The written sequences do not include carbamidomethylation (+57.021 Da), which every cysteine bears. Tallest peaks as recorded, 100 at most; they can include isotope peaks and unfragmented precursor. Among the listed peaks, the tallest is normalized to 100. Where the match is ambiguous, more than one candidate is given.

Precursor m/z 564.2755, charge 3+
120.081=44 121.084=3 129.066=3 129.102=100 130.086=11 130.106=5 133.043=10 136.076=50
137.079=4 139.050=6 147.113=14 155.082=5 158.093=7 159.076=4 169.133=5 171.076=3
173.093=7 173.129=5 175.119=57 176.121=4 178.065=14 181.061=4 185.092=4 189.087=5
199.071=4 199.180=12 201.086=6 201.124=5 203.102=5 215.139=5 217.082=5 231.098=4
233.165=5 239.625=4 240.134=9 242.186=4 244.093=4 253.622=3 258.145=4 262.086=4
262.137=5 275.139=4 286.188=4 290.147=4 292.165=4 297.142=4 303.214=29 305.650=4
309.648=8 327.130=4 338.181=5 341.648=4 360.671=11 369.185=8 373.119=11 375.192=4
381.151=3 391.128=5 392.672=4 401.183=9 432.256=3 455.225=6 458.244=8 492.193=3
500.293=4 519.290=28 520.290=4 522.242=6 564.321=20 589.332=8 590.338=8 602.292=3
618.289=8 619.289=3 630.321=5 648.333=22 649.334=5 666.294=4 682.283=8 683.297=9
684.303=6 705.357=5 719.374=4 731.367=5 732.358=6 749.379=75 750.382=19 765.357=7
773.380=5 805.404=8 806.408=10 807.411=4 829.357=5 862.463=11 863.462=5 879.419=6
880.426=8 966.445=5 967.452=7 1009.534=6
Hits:
- YKENM[Oxidation]FITESEKR | firm
Modifications: oxidation on M5
Chemical formula: C73H115N19O25S
Theoretical neutral mass: 1689.8032 Da
Mass error: +0.9 ppm
Species: Treponema denticola
Stretches of unproven order: Y1-K2, E3-M5
Fragment annotation:
175.119 → y1+ +R
303.214 → y2+ +K
432.256 → y3+ +E
519.290 → y4+ +S
648.333 → y5+ +E
749.379 → y6+ +T
375.192 → y6++
862.463 → y7+ +I
1009.534 → y8+ +F
292.165 → b2+ +YK
682.283 → b5+ +ENM[Oxidation]
341.648 → b5++
829.357 → b6+ +F
522.242 → b8++ +IT
158.093 → y1-NH3+
286.188 → y2-NH3+
630.321 → y5-H2O+
731.367 → y6-H2O+
732.358 → y6-NH3+
275.139 → b2-NH3+
618.289 → b5-CH4SO+
765.357 → b6-CH4SO+
189.087 → int ES-CO
199.071 → int ES-H2O
203.102 → int TE-CO
215.139 → int IT
217.082 → int ES
231.098 → int TE
240.134 → int KE-H2O
244.093 → int EN
258.145 → int KE
262.086 → int NM[Oxidation]
373.119 → int ENM[Oxidation]-H2O
391.128 → int ENM[Oxidation]
120.081 → immonium F
136.076 → immonium Y
121.084 → immonium F isotope
137.079 → immonium Y isotope
176.121 → y1+ isotope
520.290 → y4+ isotope
619.289 → b5-CH4SO+ isotope
649.334 → y5+ isotope
750.382 → y6+ isotope
863.462 → y7+ isotope

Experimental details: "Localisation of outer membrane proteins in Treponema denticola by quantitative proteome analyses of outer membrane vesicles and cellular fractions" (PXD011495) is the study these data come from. Sample organism: Treponema denticola ATCC 35405. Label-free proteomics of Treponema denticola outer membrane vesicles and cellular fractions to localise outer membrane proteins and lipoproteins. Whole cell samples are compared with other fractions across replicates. Conditions of this sample: strain: ATCC 35405. Cleavage enzyme: trypsin. For these measurements the instrument was Q Exactive.